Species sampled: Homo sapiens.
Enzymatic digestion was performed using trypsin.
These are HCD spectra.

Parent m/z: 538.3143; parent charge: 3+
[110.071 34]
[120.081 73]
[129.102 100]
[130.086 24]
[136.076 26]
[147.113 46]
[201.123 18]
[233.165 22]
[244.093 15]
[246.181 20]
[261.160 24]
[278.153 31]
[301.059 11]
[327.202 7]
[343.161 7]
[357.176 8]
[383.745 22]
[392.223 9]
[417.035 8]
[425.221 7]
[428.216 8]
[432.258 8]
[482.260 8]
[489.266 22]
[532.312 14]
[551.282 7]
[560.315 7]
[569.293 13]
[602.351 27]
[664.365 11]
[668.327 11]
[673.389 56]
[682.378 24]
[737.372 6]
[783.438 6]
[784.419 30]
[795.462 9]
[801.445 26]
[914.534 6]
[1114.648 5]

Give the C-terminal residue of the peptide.
The residue is lysine (K).

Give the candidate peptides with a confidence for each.
QLEKSLLQALNEVK
Conf.: confident, 99%
Also possible: -

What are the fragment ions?
- 129.102: y(1)-H2O+
- 673.389: y(6)+
- 147.113: y(1)+
- 784.419: y(7)-NH3+
- 602.351: y(5)+
- 801.445: y(7)+
- 682.378: b(6)-NH3+
- 130.086: y(1)-NH3+
- 489.266: y(4)+
- 246.181: y(2)+
- 201.123: int SL
- 244.093: int NE
- 532.312: precursor-H2O+++
- 569.293: b(5)-NH3+
- 795.462: b(7)-NH3+
- 392.223: y(7)-H2O++
- 428.216: int ALNE
- 357.176: int LNE
- 482.260: b(4)-NH3+
- 343.161: int NEV
- 783.438: y(7)-H2O+
- 914.534: y(8)+
- 1114.648: y(10)+